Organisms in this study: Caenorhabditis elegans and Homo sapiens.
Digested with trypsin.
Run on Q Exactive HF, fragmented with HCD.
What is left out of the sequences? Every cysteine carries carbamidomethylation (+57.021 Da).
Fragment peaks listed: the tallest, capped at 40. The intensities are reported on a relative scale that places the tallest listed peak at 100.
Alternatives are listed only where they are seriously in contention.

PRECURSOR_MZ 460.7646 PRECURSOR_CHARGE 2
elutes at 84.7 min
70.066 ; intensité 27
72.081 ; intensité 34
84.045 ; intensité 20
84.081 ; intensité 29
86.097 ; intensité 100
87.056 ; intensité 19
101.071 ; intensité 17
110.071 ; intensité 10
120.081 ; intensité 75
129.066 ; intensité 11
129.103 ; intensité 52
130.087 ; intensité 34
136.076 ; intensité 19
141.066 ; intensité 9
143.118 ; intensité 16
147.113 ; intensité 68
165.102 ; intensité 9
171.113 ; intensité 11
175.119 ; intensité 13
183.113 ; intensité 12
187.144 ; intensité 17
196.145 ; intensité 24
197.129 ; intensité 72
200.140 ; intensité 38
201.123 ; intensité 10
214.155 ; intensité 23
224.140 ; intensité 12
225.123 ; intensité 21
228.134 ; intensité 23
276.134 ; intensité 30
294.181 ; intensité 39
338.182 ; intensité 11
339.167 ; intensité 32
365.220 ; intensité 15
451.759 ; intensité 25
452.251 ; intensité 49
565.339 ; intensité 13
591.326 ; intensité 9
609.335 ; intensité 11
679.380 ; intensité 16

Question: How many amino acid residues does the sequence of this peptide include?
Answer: It contains 8 residues.

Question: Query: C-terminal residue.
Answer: Residue: lysine (K).

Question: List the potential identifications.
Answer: {"QLNISAFK": "99%"}

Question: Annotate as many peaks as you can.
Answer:
- y1+, 147.113
- y2+, 294.181
- y3+, 365.220
- y4+, 452.251
- y5+, 565.339
- y6+, 679.380
- y1-H2O+, 129.103
- y1-NH3+, 130.087
- b2-H2O+, 224.140
- b2-NH3+, 225.123
- b3-H2O+, 338.182
- b3-NH3+, 339.167
- b6-H2O+, 609.335
- a1+, 101.071
- a2+, 214.155
- parent-H2O++, 451.759
- internal IS-H2O, 183.113
- internal LN-CO, 200.140
- internal IS, 201.123
- internal LN, 228.134
- immonium Q-NH3, 84.045
- immonium K-NH3, 84.081
- immonium L/I, 86.097
- immonium N, 87.056
- immonium F, 120.081

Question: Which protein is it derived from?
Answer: MARVEL domain-containing protein (sph-1, O44511, Caenorhabditis elegans), residues 7 to 14.

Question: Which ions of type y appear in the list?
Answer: y1, y2, y3, y4, y5 and y6.